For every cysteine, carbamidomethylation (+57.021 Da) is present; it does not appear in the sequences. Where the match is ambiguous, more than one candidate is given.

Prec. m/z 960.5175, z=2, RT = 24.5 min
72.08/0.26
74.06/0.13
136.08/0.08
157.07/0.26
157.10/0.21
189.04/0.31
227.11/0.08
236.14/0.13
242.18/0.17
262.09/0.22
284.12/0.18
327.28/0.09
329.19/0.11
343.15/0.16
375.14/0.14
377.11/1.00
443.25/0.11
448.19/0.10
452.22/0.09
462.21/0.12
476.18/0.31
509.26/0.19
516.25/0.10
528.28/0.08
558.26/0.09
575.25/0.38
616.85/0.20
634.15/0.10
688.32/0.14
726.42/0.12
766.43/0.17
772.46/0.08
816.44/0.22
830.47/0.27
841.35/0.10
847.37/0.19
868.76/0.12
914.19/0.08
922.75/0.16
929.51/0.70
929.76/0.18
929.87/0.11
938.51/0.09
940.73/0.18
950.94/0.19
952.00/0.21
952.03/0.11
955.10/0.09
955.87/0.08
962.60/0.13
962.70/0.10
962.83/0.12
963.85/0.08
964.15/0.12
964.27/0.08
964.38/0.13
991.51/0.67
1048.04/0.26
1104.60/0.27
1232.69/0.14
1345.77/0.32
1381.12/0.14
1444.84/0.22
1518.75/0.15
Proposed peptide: TCDVVLKLPELTVYNR (99%)
Chemical formula: C85H142N22O26S
Calculated monoisotopic mass: 1919.0186 Da
Matched intensity: 50%
Bond coverage: 8 of 15
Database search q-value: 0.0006
Stretches of unproven order: T1-C2, P9-V13, Y14-R16
What each peak is: [(72.08, "imm(V)"), (74.06, "a1+"), (136.08, "imm(Y)"), (242.18, "int. LK"), (262.09, "b2+"), (377.11, "b3+"), (443.25, "int. ELTV"), (452.22, "y3+"), (476.18, "b4+"), (575.25, "b5+"), (616.85, "y10++"), (688.32, "b6+"), (772.46, "y13++"), (816.44, "b7+"), (929.51, "b8+"), (952.00, "prec-NH3++"), (991.51, "y8+"), (1104.60, "y9+"), (1232.69, "y10+"), (1345.77, "y11+"), (1444.84, "y12+")]

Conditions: Protein digestion was performed with trypsin. These are CID spectra.